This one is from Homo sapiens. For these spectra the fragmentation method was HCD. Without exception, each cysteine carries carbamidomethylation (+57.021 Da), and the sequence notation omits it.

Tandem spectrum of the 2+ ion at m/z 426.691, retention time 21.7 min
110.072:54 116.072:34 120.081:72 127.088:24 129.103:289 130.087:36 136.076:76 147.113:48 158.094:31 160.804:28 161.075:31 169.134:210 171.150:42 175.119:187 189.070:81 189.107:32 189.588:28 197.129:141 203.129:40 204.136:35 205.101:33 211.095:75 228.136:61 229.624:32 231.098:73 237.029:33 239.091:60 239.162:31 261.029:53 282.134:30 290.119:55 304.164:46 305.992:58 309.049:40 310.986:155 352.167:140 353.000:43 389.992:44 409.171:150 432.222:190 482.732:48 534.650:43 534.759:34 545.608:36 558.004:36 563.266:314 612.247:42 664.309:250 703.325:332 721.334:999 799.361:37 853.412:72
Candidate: MGTMQER 0.99
PTMs: none; Calculated mass: 851.3630 Da; Matched intensity: 52%; Bonds covered: 6 of 6; Observed mass: 851.367 Da; Residues whose order the peaks leave open: none
Matched peaks: 158.094 y1-NH3, 161.075 a2, 175.119 y1, 189.070 b2, 282.134 y4²⁺, 290.119 b3, 304.164 y2, 352.167 y6-H2O²⁺, 432.222 y3, 563.266 y4, 664.309 y5, 703.325 y6-H2O, 721.334 y6